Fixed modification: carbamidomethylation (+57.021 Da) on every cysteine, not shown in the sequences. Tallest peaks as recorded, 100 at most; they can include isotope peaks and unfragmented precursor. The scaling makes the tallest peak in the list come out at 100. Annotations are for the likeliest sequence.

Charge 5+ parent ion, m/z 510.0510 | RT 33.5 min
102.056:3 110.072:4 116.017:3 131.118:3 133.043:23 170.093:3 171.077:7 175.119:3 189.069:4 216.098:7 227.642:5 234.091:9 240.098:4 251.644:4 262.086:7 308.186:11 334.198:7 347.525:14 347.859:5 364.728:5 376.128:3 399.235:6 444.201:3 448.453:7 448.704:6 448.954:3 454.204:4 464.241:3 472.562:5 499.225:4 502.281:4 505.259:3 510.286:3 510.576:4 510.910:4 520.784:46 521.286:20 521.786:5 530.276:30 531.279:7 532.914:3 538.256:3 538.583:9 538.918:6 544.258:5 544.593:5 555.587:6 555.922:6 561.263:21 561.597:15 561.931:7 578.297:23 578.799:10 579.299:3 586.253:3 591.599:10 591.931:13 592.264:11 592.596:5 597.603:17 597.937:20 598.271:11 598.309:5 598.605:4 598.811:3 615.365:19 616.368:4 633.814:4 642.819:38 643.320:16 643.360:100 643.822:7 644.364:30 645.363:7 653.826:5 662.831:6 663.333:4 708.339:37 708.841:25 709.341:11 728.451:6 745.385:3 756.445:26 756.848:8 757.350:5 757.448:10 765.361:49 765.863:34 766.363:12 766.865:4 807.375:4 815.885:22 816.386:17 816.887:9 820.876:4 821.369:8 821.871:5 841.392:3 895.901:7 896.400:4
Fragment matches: 102.056 imm(E), 110.072 imm(H), 133.043 imm(C(cam)), 175.119 y1, 216.098 internal TN, 234.091 internal CT-CO, 262.086 internal CT, 347.525 y8^3, 347.859 y8^3 13C, 376.128 internal CTN, 399.235 b3, 464.241 y7^2, 472.562 y11^3, 502.281 a4, 520.784 y8^2, 521.286 y8^2 13C, 521.786 y8^2 13C2, 530.276 b4, 531.279 b4 13C, 544.258 y13^3, 544.593 y13^3 13C, 578.297 y9^2, 578.799 y9^2 13C, 579.299 y9^2 13C2, 597.603 y14^3, 597.937 y14^3 13C, 598.271 y14^3 13C2, 598.605 y14^3 13C3, 615.365 a5, 616.368 a5 13C, 633.814 y10-H2O^2, 642.819 y10^2, 643.320 y10^2 13C, 643.360 b5, 643.822 y10^2 13C2, 644.364 b5 13C, 645.363 b5 13C2, 708.339 y11^2, 708.841 y11^2 13C, 709.341 y11^2 13C2, 728.451 a6, 756.445 b6, 756.848 y12-NH3^2, 757.350 y12-NH3^2 13C, 757.448 b6 13C, 765.361 y12^2, 765.863 y12^2 13C, 766.363 y12^2 13C2, 766.865 y12^2 13C3, 807.375 y13-NH3^2, 815.885 y13^2, 816.386 y13^2 13C, 816.887 y13^2 13C2, 895.901 y14^2, 896.400 y14^2 13C
Possible identities:
1. LREMLICTNMEDLREQTHTR, probability 99%
Molecular formula: C103H176N34O35S3
Precursor mass error: -0.5 ppm
Bond coverage: 12 of 19
From protein: Septin-10 (SEPTIN10, Q9P0V9)
Residues: 298-317
Taxon: Homo sapiens
Measured neutral mass: 2545.219 Da
Residues whose order the peaks leave open: L1-E3, R14-T19

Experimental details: The sample was taken from Homo sapiens. Conditions of this sample: strain: U2OS; material: cells; method: Q Exactive HF; fraction: F5. Protease used: trypsin. Fragmentation = HCD.